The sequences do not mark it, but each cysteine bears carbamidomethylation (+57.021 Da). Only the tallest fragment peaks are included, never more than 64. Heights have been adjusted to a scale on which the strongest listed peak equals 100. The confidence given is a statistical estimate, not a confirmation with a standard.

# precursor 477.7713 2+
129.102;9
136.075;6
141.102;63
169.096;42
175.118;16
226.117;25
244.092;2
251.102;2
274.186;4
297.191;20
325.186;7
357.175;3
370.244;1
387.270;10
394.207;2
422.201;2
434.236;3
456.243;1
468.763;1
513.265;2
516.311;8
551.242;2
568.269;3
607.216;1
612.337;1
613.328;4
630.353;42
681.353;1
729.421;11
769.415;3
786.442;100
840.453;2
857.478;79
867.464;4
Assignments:
175.118: y1
274.186: y2
387.270: y3
516.311: y4
630.353: y5
729.421: y6
786.442: y7
857.478: y8
169.096: b2
226.117: b3
325.186: b4
568.269: b6
681.353: b7
370.244: y3-NH3
612.337: y5-H2O
613.328: y5-NH3
769.415: y7-NH3
840.453: y8-NH3
422.201: b5-NH3
551.242: b6-NH3
141.102: a2
297.191: a4
468.763: p-H2O^2
244.092: internal NE
357.175: internal NEL
456.243: internal VNEL
Possible identities:
- PAGVNELVR, very strong, 99%
Mods: none; Explained intensity: 94%; Bond coverage: 8 of 8; Specificity: one end was not made by the enzyme; Stretches of unproven order: none

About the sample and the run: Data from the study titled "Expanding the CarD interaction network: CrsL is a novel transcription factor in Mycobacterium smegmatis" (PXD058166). Derived from Mycolicibacterium smegmatis. Experimental condition: material: cells; genotype: CarD-FLAG; treatment: anhydrotetracycline induction; dose: 1 ng/mL anhydrotetracycline; time: stationary phase (24 h); medium: Middlebrook 7H9 with 0.2% glycerol and 0.05% Tween 80; extract: anti-FLAG immunoprecipitation eluate. Proteolysis: trypsin. Instrument = Orbitrap Fusion Lumos; fragmentation = HCD.